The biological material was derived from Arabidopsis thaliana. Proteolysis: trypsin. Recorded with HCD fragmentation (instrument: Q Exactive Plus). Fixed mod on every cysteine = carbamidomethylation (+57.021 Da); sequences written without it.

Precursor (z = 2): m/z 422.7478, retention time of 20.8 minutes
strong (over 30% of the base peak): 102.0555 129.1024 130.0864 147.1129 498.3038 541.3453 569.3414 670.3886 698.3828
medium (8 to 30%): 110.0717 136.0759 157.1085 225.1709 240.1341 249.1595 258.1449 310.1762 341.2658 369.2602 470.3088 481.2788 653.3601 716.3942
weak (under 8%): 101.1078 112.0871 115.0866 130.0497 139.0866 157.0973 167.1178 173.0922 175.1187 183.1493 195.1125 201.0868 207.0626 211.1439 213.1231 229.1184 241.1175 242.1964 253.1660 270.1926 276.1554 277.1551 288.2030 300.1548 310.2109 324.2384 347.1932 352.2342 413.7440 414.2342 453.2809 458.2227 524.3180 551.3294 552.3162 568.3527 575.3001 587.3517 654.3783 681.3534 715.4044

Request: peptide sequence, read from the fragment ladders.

For precursor m/z 422.7478 and charge 2+: neutral mass 843.481 Da.

y ladder as read from the C-terminus, with water plus a proton (19.018) as the base:
y1 147.1129: +128.0951 = K
y2 276.1554: +129.0425 = E
y3 347.1932: +71.0378 = A
y5 575.3001: +228.1069 = possibly D + L/I, or E + V, or M + P (order not shown)
MH+ exceeds the last y ion by 269.19, corresponding to possibly L/I + R (order not shown)

b ions in order from the N-terminus, measured from a proton (1.007):
b2 270.1926: +269.1853 = possibly L/I + R (order not shown)
b3 369.2602: +99.0676 = V
b4 498.3038: +129.0436 = E
b5 569.3414: +71.0376 = A
b6 698.3828: +129.0414 = E
Last b -> MH+ - H2O (whole peptide): 128.09 = K

These steps get as far as (269.1853 Da)VEAEK, leaving the gaps open.

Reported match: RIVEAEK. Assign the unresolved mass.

RI weighs 269.185, for the gap of 269.1853.
The whole peptide comes to 843.481 Da, against 843.481 measured.

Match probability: 99%
Identified fragments: 129.1024 [y1-H2O], 147.1129 [y1], 130.0864 [y1-NH3], 498.3038 [b4], 670.3886 [a6], 569.3414 [b5], 698.3828 [b6], 102.0555 [E immonium], 541.3453 [a5], 258.1449 [y2-H2O], 369.2602 [b3], 470.3088 [a4], 481.2788 [b4-NH3], 341.2658 [a3], 347.1932 [y3], 552.3162 [b5-NH3], 270.1926 [b2], 413.7440 [precursor-H2O 2+], 201.0868 [internal EA], 112.0871 [R-NH3 immonium], 253.1660 [b2-NH3], 276.1554 [y2], 101.1078 [K immonium], 681.3534 [b6-NH3], 242.1964 [a2], 173.0922 [internal EA-CO], 414.2342 [precursor-NH3 2+], 352.2342 [b3-NH3], 300.1548 [internal VEA], 229.1184 [internal VE], 575.3001 [y5], 458.2227 [y4-H2O], 551.3294 [b5-H2O]